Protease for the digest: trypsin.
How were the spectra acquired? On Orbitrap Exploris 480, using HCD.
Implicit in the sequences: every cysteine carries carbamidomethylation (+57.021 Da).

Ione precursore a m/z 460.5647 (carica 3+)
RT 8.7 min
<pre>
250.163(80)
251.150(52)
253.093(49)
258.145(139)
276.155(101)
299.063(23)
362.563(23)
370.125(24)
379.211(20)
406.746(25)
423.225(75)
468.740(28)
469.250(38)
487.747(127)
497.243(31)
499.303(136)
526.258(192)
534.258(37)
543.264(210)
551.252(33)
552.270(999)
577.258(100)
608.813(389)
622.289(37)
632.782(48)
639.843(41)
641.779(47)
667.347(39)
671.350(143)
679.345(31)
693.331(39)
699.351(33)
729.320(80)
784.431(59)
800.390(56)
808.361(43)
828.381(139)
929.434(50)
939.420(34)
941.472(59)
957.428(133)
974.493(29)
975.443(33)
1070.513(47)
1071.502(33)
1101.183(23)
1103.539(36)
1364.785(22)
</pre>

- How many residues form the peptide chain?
  Peptide length = 11 residues.

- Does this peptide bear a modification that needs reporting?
  None to report.

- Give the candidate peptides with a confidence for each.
  YIEENREAVEK
Estimated confidence: confident, 99%

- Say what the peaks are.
  258.145: y2-H2O+; 276.155: y2+; 423.225: y7++; 487.747: y8++; 543.264: y9-H2O++; 552.270: y9++; 608.813: y10++; 974.493: y8+; 1103.539: y9+

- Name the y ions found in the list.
  y2, y7, y8, y9 and y10.

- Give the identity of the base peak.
  The peak at m/z 552.270 comes from y9++, that is, the last 9 residues (EENREAVEK), charge 2+.

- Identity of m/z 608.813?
  The peak at m/z 608.813 is y10++: the last 10 residues (IEENREAVEK), charge 2+.

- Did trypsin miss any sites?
  The missed-cleavage count is 1, with no cut after R6.